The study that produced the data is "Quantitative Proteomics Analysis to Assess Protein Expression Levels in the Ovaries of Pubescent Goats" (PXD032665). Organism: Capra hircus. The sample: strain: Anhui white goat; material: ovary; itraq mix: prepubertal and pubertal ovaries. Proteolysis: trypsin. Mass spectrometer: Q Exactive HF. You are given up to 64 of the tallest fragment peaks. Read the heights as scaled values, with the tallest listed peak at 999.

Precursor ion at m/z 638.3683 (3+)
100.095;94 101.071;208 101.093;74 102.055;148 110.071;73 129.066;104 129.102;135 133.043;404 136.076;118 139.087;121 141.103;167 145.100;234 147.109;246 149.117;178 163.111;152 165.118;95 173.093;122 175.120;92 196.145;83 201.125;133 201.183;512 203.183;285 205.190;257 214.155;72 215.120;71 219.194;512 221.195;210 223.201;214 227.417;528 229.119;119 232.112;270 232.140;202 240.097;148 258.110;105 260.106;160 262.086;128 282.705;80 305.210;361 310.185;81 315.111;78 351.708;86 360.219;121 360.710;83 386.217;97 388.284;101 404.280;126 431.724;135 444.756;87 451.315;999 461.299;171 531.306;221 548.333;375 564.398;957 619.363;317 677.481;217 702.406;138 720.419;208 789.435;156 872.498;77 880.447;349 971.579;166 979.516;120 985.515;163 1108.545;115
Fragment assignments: 451.32 is y1, 564.40 is y2, 282.71 is y2++, 677.48 is y3, 548.33 is b2, 619.36 is b3, 310.19 is b3++, 720.42 is b4, 360.71 is b4++, 880.45 is b5, 979.52 is b6, 1108.55 is b7, 531.31 is b2-NH3, 702.41 is b4-H2O, 351.71 is b4-H2O++, 431.72 is b5-H2O++, 101.07 is imm(Q), 102.06 is imm(E), 133.04 is imm(C(cam)), 305.21 is tag ion
Interpretation: DK[+304.2054]ATC[+57.0215]VEQILK[+304.2054]
Est. probability: 99%
Mods: an iTRAQ 8-plex tag on K2, carbamidomethylation on C5 and an iTRAQ 8-plex tag on K11 | Theoretical neutral mass: 1912.0913 Da | Explained intensity: 43% | Measured neutral mass: 1912.083 Da